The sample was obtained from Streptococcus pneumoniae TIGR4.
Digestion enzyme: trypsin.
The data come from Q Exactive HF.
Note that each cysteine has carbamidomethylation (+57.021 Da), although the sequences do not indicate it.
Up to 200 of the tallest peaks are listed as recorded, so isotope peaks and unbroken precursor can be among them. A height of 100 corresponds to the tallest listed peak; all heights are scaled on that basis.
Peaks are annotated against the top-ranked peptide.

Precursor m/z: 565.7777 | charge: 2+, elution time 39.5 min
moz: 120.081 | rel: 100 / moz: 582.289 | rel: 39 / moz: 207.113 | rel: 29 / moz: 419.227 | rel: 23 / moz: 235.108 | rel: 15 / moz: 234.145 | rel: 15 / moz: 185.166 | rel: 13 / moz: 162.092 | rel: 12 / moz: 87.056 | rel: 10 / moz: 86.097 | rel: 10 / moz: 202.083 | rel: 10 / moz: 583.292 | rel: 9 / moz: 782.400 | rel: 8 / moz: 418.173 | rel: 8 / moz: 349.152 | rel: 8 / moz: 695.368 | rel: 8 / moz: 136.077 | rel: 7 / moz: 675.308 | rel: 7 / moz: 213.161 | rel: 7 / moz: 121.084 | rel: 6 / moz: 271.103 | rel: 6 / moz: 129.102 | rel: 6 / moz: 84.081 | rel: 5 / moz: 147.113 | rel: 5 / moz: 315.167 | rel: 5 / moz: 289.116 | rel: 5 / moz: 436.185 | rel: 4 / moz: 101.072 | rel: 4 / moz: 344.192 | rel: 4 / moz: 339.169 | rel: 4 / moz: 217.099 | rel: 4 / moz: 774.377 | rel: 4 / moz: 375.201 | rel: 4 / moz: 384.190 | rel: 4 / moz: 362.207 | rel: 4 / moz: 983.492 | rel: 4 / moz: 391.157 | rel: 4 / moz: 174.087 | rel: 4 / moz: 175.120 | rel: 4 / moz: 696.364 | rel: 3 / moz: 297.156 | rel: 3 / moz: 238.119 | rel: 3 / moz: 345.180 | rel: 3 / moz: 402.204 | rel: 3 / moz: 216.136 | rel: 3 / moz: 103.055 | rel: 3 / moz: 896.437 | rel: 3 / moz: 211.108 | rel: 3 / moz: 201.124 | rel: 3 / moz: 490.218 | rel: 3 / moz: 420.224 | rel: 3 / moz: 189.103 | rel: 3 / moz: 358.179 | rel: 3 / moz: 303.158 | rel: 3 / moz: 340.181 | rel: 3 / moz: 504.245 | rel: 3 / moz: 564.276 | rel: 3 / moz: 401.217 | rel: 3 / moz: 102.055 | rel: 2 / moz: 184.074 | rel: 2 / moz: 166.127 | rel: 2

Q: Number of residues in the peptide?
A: Residue count: 10.

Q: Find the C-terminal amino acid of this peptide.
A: K (lysine).

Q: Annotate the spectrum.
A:
147.113 y1
234.145 y2
362.207 y3
419.227 y4
582.289 y5
695.368 y6
782.400 y7
896.437 y8
983.492 y9
235.108 b2
349.152 b3
436.185 b4
129.102 y1-18
216.136 y2-18
344.192 y3-18
345.180 y3-17
401.217 y4-18
402.204 y4-17
217.099 b2-18
418.173 b4-18
207.113 a2
174.087 internal SN-28
201.124 internal SI
202.083 internal SN
271.103 internal SNS-18
289.116 internal SNS
297.156 internal NSI-18
315.167 internal NSI
84.081 immonium K-17
86.097 immonium L/I
87.056 immonium N
101.072 immonium Q
120.081 immonium F
136.077 immonium Y
121.084 immonium F 13C
583.292 y5 13C

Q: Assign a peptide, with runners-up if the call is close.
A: FSNSIYGQSK
Chance of being right: 0.99

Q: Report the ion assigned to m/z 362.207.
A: m/z 362.207 = y3; the last 3 residues (QSK), charge 1+.

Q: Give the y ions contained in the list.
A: y1, y2, y3, y4, y5, y6, y7, y8 and y9.